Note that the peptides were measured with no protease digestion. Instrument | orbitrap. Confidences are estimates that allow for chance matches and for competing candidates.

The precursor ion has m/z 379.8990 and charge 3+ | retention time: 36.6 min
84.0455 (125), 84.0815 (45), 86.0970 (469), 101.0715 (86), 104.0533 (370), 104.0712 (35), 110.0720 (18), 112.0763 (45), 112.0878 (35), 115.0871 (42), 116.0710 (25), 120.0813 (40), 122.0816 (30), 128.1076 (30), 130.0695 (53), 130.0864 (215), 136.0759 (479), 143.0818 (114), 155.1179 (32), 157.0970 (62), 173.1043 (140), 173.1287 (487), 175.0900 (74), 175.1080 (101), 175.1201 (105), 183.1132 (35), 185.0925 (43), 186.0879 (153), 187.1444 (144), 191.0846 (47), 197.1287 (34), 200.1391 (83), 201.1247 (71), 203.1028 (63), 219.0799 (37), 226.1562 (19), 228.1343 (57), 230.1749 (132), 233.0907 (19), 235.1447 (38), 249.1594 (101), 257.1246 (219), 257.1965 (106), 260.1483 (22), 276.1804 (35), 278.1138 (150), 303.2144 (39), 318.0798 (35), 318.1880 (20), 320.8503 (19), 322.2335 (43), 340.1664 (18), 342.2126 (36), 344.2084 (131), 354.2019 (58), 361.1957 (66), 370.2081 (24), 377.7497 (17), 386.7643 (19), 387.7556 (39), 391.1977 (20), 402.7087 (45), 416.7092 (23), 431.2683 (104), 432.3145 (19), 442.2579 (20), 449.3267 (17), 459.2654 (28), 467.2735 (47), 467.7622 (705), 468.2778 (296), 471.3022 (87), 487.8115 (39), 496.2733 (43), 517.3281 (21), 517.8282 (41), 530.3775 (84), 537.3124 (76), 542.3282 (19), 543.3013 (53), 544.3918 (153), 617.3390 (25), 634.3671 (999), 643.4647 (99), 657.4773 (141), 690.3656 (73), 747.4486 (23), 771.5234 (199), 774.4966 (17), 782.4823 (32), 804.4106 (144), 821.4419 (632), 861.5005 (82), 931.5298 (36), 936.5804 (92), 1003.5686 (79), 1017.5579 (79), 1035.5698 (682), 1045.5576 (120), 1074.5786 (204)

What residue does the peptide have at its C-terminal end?
Arginine (R)

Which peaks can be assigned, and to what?
imm K-NH3 84.0815
imm L/I 86.0970
imm M 104.0533
imm R-NH3 112.0878
imm Y 136.0759
y1+ 175.1201
a2+ 249.1594
y2+ 303.2144
y5++ 322.2335
y6++ 387.7556
y7++ 431.2683
y8++ 487.8115
y4+ 530.3775
y5+ 643.4647
y6+ 774.4966

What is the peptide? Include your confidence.
YISMIVKKR
Match probability: 0.99

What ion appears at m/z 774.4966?
The peak at m/z 774.4966 is the ion y6+, which here means the last 6 residues (MIVKKR), charge 1+.